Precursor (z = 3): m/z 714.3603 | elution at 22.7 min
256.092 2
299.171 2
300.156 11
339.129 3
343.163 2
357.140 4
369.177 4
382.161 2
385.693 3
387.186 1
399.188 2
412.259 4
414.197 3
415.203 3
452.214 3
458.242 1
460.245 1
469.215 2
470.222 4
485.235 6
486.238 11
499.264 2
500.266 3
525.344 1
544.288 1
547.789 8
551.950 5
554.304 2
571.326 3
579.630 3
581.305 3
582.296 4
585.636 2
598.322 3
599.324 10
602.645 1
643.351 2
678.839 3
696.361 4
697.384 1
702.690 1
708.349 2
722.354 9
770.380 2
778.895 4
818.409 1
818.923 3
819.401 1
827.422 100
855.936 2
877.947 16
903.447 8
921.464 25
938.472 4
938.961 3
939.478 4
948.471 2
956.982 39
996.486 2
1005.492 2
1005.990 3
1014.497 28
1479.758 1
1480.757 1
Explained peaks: 770.380 (y7), 385.693 (y7++), 938.472 (y9), 547.789 (y10++), 678.839 (y12++), 722.354 (y13++), 778.895 (y14++), 827.422 (y15++), 877.947 (y16++), 921.464 (y17++), 956.982 (y18++), 1014.497 (y19++), 300.156 (b3), 387.186 (b4), 818.923 (b16++), 818.409 (y15-H2O++), 948.471 (y18-NH3++), 1005.492 (y19-H2O++), 1005.990 (y19-NH3++), 369.177 (b4-H2O), 470.222 (b5-H2O), 939.478 (y9 isotope)
Proposed sequence: IDASTPLSFDRPAPPANTDR
Conf.: very high
Molecular formula: C92H145N27O32
Precursor error: +1.9 ppm
Matched intensity: 69%
Bond coverage: 12 of 19
Protein match: Lipoprotein (MXAN_2722, Q1D8T4)
Location: 193-212
Organism: Myxococcus xanthus

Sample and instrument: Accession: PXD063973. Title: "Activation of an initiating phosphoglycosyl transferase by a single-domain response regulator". The sample originates from Myxococcus xanthus DK 1622. The peptides result from digestion with trypsin. Measured on Orbitrap Exploris 480 (HCD).